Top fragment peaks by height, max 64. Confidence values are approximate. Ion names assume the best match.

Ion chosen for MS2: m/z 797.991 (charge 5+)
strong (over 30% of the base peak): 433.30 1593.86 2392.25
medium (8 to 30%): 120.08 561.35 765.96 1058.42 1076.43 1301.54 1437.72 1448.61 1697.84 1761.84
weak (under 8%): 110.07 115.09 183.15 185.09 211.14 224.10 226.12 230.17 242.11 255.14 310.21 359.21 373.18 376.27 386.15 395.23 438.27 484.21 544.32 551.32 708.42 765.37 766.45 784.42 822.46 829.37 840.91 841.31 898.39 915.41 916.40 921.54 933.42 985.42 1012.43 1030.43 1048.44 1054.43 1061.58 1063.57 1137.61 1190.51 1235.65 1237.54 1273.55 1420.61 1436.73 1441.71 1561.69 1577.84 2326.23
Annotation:
  376.27 y1 +K(tmt)
  433.30 y2 +G
  561.35 y3 +Q
  708.42 y4 +F
  822.46 y5 +N
  921.54 y6 +V
  1137.61 y8 +TD
  1761.84 y13
  438.27 b2 +(tmt)-AH
  829.37 b5 +M(ox)ED
  916.40 b6 +S
  1076.43 b7 +C(cam)
  1301.54 b9 +PQ
  1448.61 b10 +F
  1561.69 b11 +L
  544.32 y3-NH3
  1697.84 y13-CH4SO
  765.37 b5-CH4SO
  898.39 b6-H2O
  1012.43 b7-CH4SO
  1058.42 b7-H2O
  1237.54 b9-CH4SO
  1048.44 a7
  1273.55 a9
  1420.61 a10
  224.10 int GPS-H2O
  242.11 int GPS
  310.21 int PLV
  373.18 int PQF
  386.15 int C(cam)PQ
  395.23 int PSPL
  110.07 Imm-H
  120.08 Imm-F
  230.17 intact tag
Putative peptide: (tmt)-AHM(ox)EDSC(cam)PQFLGPSPLVIPM(ox)NHETDVNFQGK(tmt) (high)
Chemical formula: C168[13C]8H271N43[15N]2O54S3
Matched intensity: 44%
Cleavages seen: 15 of 30
Taxon: Homo sapiens
Observed mass: 3984.919 Da
Residues the ladder does not order: A1-H2, M3-D5, P8-Q9, G12-I18, P19-E23, T24-D25

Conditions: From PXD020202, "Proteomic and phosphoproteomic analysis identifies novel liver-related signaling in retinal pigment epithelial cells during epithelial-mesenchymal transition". Derived from Homo sapiens. Urea lysis, reduction/alkylation, trypsin digestion, TMT 10-plex labelling, high-pH reversed-phase fractionation (24 global, 12 Fe3+-IMAC phospho fractions), nano C18 LC on Q Exactive, data-dependent HCD top 12. Conditions of this sample: strain: hiPSC-derived retinal pigment epithelium (from IMR-90 fibroblast iPSCs); material: cells. Enzymatic digestion was performed using trypsin. Recorded on Q Exactive. Fragments with a clear isotope pattern were recalculated as singly charged ions.